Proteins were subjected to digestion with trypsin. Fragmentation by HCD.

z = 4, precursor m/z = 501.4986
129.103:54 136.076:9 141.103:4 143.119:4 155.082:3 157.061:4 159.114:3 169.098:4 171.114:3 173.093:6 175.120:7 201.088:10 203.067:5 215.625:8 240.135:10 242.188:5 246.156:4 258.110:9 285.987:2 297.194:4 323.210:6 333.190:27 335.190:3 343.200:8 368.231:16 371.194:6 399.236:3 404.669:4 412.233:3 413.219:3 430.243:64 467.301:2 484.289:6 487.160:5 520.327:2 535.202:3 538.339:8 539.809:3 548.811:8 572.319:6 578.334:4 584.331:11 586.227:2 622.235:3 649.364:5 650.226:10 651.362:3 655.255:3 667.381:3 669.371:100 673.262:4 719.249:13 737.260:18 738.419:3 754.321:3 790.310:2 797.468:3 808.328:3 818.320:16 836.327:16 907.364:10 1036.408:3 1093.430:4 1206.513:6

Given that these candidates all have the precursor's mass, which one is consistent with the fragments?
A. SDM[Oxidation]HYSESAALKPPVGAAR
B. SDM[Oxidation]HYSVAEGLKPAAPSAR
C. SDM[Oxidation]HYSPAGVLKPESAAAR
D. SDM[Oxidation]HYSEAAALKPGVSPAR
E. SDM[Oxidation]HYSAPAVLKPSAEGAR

B (SDM[Oxidation]HYSVAEGLKPAAPSAR). In terms of matched b and y ions, the counts are 7 for A, 22 for B, 6 for C, 8 for D and 8 for E.

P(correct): 99%
Marked peaks:
136.076 → Y immonium
141.103 → PA-CO internal
143.119 → VA-CO internal
169.098 → PA internal
171.114 → VA internal
173.093 → AE-CO internal
175.120 → y1
201.088 → AE internal
203.067 → b2
215.625 → y4^2
240.135 → PAA internal
242.188 → LK internal
246.156 → y2
258.110 → AEG internal
297.194 → KPA internal
333.190 → y3
335.190 → y7^2
368.231 → KPAA internal
371.194 → AEGL internal
399.236 → y8^2
412.233 → y4-H2O
413.219 → y4-NH3
430.243 → y4
484.289 → y10^2
487.160 → b4
535.202 → M[Oxidation]HYS internal
539.809 → y11-H2O^2
548.811 → y11^2
572.319 → y6
584.331 → y12^2
586.227 → b5-CH4SO
622.235 → a5
650.226 → b5
651.362 → y7-H2O
669.371 → y7
673.262 → b6-CH4SO
719.249 → b6-H2O
737.260 → b6
797.468 → y8
808.328 → a7
818.320 → b7-H2O
836.327 → b7
907.364 → b8
1036.408 → b9
1093.430 → b10
1206.513 → b11